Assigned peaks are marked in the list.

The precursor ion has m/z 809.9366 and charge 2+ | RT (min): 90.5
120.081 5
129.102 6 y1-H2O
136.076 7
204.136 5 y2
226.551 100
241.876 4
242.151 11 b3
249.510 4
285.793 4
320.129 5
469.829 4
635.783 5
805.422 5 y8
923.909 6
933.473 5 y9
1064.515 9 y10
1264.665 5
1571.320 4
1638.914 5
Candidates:
1) AGILSLMQSC(cam)AVALGK	90%
Mods: carbamidomethylation on C10
Formula: C69H123N19O21S2
Precursor error: +0.3 ppm
Share of listed intensity explained: 21%
Bond coverage: 5 of 15
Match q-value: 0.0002
Order not shown by the fragments: A1-I3, L4-L6, S9-L14, G15-K16

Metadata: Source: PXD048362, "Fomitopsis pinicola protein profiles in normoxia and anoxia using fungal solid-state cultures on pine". Sampled organism(s): Fomitopsis pinicola. Digestion protease: trypsin. Source instrument: Orbitrap Exploris 480.